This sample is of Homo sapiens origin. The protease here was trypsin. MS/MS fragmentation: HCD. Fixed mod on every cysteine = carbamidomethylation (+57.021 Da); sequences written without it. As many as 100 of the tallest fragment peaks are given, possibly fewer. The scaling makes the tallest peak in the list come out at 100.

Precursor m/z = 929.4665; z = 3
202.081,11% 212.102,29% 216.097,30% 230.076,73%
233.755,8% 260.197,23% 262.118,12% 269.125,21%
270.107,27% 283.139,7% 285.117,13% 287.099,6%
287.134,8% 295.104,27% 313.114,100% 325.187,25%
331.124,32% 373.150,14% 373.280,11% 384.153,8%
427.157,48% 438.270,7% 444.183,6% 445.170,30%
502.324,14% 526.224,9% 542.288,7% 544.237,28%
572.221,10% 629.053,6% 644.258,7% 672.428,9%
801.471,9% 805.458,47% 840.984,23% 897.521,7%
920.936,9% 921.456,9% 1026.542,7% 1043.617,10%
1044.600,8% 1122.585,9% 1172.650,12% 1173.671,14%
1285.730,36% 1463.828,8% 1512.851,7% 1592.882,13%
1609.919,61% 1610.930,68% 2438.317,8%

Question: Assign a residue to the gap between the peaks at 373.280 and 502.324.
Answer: The gap equals 129.044 and corresponds to glutamate (E), which has a residue mass of 129.043.

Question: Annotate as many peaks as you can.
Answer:
y2 260.197
y3 373.280
y4 502.324
y6 672.428
y7 801.471
y9 1043.617
y10 1172.650
y11 1285.730
y13 1512.851
y14 1609.919
y14²⁺ 805.458
y15²⁺ 840.984
b2 230.076
b3 331.124
b4 445.170
b5 544.237
y14-NH3 1592.882
b3-H2O 313.114
b4-H2O 427.157
b5-H2O 526.224
a2 202.081
internal PN 212.102
internal TN 216.097
internal GGF 262.118
internal ATN-H2O 269.125
internal APN 283.139
internal ATN 287.134
internal PNI 325.187
internal PNIL 438.270
y14+i 1610.930

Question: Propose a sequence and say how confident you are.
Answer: (carb)-DATNVGDEGGFAPNILENKEGLELLK
Match probability: 0.99

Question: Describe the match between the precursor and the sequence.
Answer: The error is +0.2 ppm, given a calculated m/z of 929.4663.

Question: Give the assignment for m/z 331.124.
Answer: Assignment for m/z 331.124: b3, i.e. the first 3 residues (DAT), charge 1+.

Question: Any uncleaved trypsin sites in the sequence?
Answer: Missed cleavages: 1; C-terminal to K19.